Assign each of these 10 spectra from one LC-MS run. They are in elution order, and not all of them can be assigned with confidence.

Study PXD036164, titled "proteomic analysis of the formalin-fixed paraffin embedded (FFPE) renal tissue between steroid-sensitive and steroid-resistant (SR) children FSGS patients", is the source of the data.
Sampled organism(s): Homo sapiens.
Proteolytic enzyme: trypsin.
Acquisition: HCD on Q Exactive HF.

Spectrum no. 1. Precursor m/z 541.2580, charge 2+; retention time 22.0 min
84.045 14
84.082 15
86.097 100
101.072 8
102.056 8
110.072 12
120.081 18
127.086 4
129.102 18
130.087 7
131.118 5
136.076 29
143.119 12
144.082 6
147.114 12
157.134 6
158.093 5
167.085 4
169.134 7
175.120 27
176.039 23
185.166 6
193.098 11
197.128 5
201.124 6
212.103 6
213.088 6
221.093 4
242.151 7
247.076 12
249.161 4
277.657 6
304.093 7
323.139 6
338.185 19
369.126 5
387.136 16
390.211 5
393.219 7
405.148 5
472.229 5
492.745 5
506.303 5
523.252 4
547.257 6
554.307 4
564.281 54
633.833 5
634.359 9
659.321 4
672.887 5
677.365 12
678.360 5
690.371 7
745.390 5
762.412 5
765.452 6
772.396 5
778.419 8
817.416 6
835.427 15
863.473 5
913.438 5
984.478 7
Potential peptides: {"[Formyl]-M[Oxidation]AGTLPEYR": 0.90}
PTMs: formylation on the N-terminus and oxidation on M1
Calculated monoisotopic mass: 1080.4910 Da
Explained intensity: 52%
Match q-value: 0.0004
From protein: Glycine N-acyltransferase (GLYAT, Q6IB77)
Measured neutral mass: 1080.501 Da
Residues the ladder does not order: P6-E7
Fragment ions: 86.097 -> immonium L/I, 564.281 -> y4, 136.076 -> immonium Y, 175.120 -> y1, 176.039 -> b1, 338.185 -> y2, 387.136 -> b4-H2O, 835.427 -> y7, 84.045 -> immonium E-H2O, 247.076 -> b2, 677.365 -> y5, 102.056 -> immonium E, 778.419 -> y6, 547.257 -> y4-NH3, 405.148 -> b4, 158.093 -> y1-NH3

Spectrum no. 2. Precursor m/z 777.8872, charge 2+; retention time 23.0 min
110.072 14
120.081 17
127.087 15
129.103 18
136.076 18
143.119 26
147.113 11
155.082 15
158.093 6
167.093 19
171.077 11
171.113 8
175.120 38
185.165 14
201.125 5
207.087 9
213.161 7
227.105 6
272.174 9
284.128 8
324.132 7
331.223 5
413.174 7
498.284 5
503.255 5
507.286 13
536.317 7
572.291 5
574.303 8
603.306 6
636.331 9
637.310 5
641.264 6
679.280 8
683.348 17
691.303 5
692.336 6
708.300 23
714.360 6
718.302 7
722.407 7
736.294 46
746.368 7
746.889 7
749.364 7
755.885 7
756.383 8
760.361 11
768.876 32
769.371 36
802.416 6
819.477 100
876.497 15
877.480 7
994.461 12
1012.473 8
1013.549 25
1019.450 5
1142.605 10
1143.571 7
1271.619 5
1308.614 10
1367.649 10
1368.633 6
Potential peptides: {"GPEEEH[Carbamidomethyl]PSVTLFR": 0.75}
Measured neutral mass: 1553.760 Da
Fragment ions: 819.477 -> y7, 736.294 -> b6, 175.120 -> y1, 769.371 -> precursor-NH3 2+, 768.876 -> precursor-H2O 2+, 1013.549 -> y8, 708.300 -> a6, 120.081 -> immonium F, 155.082 -> b2, 127.087 -> a2, 110.072 -> immonium H, 507.286 -> y8 2+, 1142.605 -> y9, 636.331 -> y10 2+, 284.128 -> b3, 324.132 -> EH[Carbamidomethyl] internal, 722.407 -> y6, 749.364 -> y12 2+, 536.317 -> y4, 413.174 -> b4, 227.105 -> PE internal, 158.093 -> y1-NH3, 692.336 -> y11-NH3 2+, 498.284 -> y8-H2O 2+, 1019.450 -> b9, 201.125 -> VT internal, 1271.619 -> y10

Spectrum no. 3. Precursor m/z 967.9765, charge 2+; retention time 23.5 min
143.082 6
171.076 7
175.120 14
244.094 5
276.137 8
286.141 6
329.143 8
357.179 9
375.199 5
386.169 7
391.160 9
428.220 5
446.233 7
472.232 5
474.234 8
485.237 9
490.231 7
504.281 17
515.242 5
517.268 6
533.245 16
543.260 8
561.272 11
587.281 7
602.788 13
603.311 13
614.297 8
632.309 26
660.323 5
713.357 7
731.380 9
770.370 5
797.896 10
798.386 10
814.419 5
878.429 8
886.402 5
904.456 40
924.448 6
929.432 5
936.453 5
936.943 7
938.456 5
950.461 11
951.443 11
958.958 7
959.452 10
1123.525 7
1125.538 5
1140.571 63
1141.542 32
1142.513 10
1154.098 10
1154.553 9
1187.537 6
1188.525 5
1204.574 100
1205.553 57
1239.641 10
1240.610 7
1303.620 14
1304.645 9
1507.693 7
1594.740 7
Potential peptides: unknown
Measured neutral mass: 1933.938 Da

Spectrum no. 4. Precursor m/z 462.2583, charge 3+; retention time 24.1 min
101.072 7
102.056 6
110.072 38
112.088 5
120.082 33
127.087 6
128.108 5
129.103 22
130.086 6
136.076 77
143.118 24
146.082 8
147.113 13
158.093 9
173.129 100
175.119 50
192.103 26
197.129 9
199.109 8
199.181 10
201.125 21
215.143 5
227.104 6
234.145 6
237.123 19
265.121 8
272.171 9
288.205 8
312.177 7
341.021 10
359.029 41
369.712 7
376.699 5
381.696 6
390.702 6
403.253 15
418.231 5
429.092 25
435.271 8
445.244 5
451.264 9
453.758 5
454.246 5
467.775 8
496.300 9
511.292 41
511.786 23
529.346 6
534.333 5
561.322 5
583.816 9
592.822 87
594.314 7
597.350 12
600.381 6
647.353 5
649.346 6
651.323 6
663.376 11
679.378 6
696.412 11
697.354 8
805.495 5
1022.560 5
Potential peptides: {"SLYSEK[Methyl]EVFIR": 0.85}
PTMs: methylation on K6
Calculated monoisotopic mass: 1383.7398 Da
Explained intensity: 51%
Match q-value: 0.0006
From protein: Heat shock protein 75 kDa, mitochondrial (TRAP1, Q12931)
Measured neutral mass: 1383.753 Da
Residues the ladder does not order: S1-L2
Fragment ions: 173.129 -> a2, 592.822 -> y9 2+, 136.076 -> immonium Y, 175.119 -> y1, 511.292 -> y8 2+, 120.082 -> immonium F, 201.125 -> b2, 403.253 -> y6 2+, 663.376 -> y5, 583.816 -> y9-H2O 2+, 158.093 -> y1-NH3, 435.271 -> y3, 467.775 -> y7 2+, 288.205 -> y2, 102.056 -> immonium E, 112.088 -> immonium R-NH3, 534.333 -> y4, 805.495 -> y6

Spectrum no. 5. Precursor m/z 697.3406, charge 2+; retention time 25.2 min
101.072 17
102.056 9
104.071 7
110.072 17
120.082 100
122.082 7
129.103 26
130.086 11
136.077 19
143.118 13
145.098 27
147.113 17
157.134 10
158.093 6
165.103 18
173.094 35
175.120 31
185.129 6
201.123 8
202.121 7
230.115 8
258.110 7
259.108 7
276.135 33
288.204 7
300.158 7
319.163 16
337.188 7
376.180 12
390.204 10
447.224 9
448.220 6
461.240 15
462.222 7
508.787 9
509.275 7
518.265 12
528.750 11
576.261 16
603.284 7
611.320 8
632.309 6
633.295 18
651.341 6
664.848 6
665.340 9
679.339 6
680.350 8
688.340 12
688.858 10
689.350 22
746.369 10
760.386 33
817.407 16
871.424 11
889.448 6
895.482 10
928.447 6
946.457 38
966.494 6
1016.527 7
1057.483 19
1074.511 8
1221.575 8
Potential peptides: {"TAFQE[Carbamidomethyl]ALDAAGDK": 0.45, "TAFQEALDAAGD[Carbamidomethyl]K": 0.15, "TAFQEALD[Carbamidomethyl]AAGDK": 0.10}
Positional isomers that this scan does not fully resolve.
Measured neutral mass: 1392.667 Da
Fragment ions under the best match: 120.082 -> immonium F, 946.457 -> y9, 173.094 -> b2, 760.386 -> y8, 276.135 -> FQ internal, 145.098 -> a2, 129.103 -> y1-H2O, 689.350 -> y7, 1057.483 -> b10-H2O, 101.072 -> immonium Q, 147.113 -> y1, 576.261 -> y6, 319.163 -> y3, 461.240 -> y5, 688.340 -> precursor-H2O 2+, 130.086 -> y1-NH3, 528.750 -> y10-H2O 2+, 390.204 -> y4, 157.134 -> AL-CO internal, 1221.575 -> y11, 1074.511 -> y10, 230.115 -> E[Carbamidomethyl]A-CO internal, 300.158 -> ALD internal, 258.110 -> E[Carbamidomethyl]A internal, 448.220 -> b4, 185.129 -> AL internal, 928.447 -> y9-H2O

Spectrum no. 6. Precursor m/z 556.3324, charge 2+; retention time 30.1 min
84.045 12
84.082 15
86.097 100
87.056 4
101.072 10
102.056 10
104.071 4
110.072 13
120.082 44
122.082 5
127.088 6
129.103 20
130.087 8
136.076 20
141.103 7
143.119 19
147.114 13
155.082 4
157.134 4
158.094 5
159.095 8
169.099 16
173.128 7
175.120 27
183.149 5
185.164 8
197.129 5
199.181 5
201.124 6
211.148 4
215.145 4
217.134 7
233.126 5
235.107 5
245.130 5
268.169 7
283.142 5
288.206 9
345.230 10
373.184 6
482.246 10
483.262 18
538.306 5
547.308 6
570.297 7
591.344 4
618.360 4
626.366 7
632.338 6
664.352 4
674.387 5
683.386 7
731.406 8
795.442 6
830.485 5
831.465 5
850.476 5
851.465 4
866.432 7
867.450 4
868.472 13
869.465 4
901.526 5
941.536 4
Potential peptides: {"LPAVVTAD[Carbamidomethyl]LR": 0.70}
Measured neutral mass: 1110.650 Da
Fragment ions: 86.097 -> immonium L/I, 175.120 -> y1, 288.206 -> y2, 731.406 -> y6, 268.169 -> PAV internal, 632.338 -> y5, 183.149 -> a2, 830.485 -> y7, 901.526 -> y8, 158.094 -> y1-NH3, 211.148 -> b2

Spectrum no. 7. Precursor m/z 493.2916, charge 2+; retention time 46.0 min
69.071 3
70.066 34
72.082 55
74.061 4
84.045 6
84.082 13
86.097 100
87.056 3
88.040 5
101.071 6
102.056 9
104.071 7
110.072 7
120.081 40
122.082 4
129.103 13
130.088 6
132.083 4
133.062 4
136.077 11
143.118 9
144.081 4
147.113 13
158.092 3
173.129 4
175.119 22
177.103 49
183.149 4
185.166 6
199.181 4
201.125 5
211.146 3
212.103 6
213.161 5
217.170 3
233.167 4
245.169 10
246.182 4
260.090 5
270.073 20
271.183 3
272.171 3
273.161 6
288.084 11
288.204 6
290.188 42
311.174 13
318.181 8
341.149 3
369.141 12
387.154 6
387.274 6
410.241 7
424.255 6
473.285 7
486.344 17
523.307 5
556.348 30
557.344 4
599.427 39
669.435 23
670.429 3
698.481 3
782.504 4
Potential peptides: {"[Formyl]-GDSVIVVLR": 0.80}
Measured neutral mass: 984.569 Da
Fragment ions: 86.097 -> immonium L/I, 72.082 -> immonium V, 599.427 -> y5, 175.119 -> y1, 270.073 -> b3-H2O, 486.344 -> y4, 369.141 -> b4-H2O, 288.084 -> b3, 288.204 -> y2, 387.274 -> y3, 387.154 -> b4, 260.090 -> a3, 88.040 -> immonium D, 158.092 -> y1-NH3

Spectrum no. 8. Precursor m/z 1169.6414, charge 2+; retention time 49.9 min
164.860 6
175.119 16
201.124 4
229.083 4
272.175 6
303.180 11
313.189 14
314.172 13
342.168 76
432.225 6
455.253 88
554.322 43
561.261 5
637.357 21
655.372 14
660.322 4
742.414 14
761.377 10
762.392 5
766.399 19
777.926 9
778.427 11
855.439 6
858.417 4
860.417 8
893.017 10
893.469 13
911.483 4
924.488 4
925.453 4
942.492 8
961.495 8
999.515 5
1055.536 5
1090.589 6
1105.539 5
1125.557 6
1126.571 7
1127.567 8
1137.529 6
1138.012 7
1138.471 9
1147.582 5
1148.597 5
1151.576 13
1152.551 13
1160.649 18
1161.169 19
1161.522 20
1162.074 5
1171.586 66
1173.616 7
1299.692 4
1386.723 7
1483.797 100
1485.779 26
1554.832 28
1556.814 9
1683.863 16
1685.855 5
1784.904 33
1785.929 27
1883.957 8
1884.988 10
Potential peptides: {"[Formyl]-AELLVTEAPSKPITVTVEEQR": 0.90}
PTMs: formylation on the N-terminus
Calculated monoisotopic mass: 2337.2428 Da
Explained intensity: 60%
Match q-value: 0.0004
From protein: Basement membrane-specific heparan sulfate proteoglycan core protein (HSPG2, P98160)
Measured neutral mass: 2337.268 Da
Residues the ladder does not order: A1-E2, P9-I13, T14-V15
Fragment ions: 1483.797 -> y13, 455.253 -> b4, 342.168 -> b3, 554.322 -> b5, 1784.904 -> y16, 1554.832 -> y14, 637.357 -> b6-H2O, 766.399 -> b7-H2O, 175.119 -> y1, 1683.863 -> y15, 742.414 -> y13 2+, 655.372 -> b6, 313.189 -> PSK internal, 314.172 -> a3, 778.427 -> y14 2+ iso1, 303.180 -> y2, 761.377 -> y6, 777.926 -> y14 2+, 961.495 -> y8, 942.492 -> y17 2+, 855.439 -> b8, 432.225 -> y3, 561.261 -> y4, 229.083 -> b2, 660.322 -> y5, 201.124 -> VT internal

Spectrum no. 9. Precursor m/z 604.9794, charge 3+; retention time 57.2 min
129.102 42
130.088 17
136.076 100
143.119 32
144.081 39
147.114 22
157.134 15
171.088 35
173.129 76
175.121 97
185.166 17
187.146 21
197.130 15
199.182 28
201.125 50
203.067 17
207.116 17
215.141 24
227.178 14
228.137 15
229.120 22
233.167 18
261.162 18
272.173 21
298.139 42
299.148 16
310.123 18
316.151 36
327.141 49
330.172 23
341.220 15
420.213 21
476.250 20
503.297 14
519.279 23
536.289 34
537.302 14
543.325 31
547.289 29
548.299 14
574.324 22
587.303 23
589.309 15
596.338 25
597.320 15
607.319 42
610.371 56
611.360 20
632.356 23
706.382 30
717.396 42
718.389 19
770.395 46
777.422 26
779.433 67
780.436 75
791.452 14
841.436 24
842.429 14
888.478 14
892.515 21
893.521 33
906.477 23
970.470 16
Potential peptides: {"TVEIVDSVEAYATM[Oxidation]LR": 0.99}
PTMs: oxidation on M14
Calculated monoisotopic mass: 1811.8975 Da
Explained intensity: 31%
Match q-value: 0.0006
From protein: Phosphoglucomutase-1 (PGM1, P36871)
Measured neutral mass: 1811.916 Da
Specificity: one end was not made by the enzyme
Residues the ladder does not order: T1-V2, I4-V8, T13-L15
Fragment ions: 136.076 -> immonium Y, 175.121 -> y1, 173.129 -> a2, 201.125 -> b2, 770.395 -> y6, 607.319 -> y5, 316.151 -> SVE internal, 536.289 -> y4, 841.436 -> y7, 906.477 -> y8-CH4SO, 330.172 -> b3, 970.470 -> y8, 589.309 -> y5-H2O

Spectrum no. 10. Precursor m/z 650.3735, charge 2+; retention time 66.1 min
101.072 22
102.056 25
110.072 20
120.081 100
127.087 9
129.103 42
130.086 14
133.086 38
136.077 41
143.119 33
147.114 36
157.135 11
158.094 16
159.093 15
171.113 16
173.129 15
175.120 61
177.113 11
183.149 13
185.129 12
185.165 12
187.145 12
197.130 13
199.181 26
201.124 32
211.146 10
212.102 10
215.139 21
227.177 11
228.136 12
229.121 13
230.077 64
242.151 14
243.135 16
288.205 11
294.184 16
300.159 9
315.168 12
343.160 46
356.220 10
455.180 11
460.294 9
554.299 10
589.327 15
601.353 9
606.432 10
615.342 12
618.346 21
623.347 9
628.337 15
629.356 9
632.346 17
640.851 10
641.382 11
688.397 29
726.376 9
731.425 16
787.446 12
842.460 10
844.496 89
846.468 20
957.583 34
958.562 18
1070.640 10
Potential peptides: {"[Carbamidomethyl]-GDLIGVVEALTR": 0.65, "GD[Carbamidomethyl]LIGVVEALTR": 0.05}
Positional isomers that this scan does not fully resolve.
Measured neutral mass: 1298.732 Da
Fragment ions under the best match: 844.496 -> y8, 230.077 -> b2, 175.120 -> y1, 343.160 -> b3, 957.583 -> y9, 688.397 -> y6, 102.056 -> immonium E, 158.094 -> y1-NH3, 589.327 -> y5, 315.168 -> a3, 1070.640 -> y10, 460.294 -> y4